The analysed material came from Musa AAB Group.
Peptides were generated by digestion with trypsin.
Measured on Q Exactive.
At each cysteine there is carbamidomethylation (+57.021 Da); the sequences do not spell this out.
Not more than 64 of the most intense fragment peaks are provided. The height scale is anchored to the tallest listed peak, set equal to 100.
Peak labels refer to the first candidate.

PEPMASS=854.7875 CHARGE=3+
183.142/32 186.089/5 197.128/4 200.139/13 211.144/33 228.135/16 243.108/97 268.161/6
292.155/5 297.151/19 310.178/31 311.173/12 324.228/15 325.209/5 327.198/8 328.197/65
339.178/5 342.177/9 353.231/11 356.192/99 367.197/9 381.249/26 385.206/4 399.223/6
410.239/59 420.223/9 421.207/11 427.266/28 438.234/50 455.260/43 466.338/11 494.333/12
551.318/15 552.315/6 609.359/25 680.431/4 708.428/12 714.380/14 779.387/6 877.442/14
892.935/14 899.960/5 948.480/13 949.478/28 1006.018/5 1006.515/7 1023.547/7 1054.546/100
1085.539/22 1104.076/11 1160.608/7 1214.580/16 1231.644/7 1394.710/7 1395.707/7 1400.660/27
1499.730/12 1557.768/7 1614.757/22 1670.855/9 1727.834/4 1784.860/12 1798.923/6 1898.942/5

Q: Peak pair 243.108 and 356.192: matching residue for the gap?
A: Observed difference: 113.084. Matching residue: leucine or isoleucine (L/I). Residue mass: 113.084.

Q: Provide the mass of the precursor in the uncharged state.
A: 2561.341 Da. Working: subtract the proton mass 1.00728 from the m/z, then multiply by 3.

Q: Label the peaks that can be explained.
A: 186.09 internal-AN, 197.13 internal-VP, 200.14 internal-NL-CO, 211.14 internal-PL, 228.14 internal-NL, 243.11 b3, 310.18 y2, 324.23 internal-PLL, 328.20 a4, 356.19 b4, 381.25 internal-PLLG, 385.21 internal-GIDV, 399.22 internal-LGID, 420.22 y3-H2O, 421.21 y3-NH3, 427.27 a5, 438.23 y3, 455.26 b5, 494.33 internal-PLLGI, 551.32 y4, 552.32 b6, 609.36 internal-PLLGID, 714.38 y5, 877.44 y6, 892.94 y14^2+, 948.48 y7, 949.48 y15^2+, 1006.02 y16^2+, 1006.52 b18^2+, 1054.55 y17^2+, 1085.54 y8, 1104.08 y18^2+, 1214.58 y9, 1400.66 y10, 1499.73 y11, 1614.76 y12, 1727.83 y13, 1784.86 y14

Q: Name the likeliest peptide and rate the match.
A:
* GANLVPLLGIDVWEHAYYLQYK - firm

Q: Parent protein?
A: superoxide dismutase (GSMUA_82890.1, A0A8D6ZLN7, Musa acuminata), residues 220 to 241 (other genes whose proteins hold it: 6).

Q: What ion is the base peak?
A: mz=1054.546; ion=y17^2+; description=the last 17 residues (PLLGIDVWEHAYYLQYK), charge 2+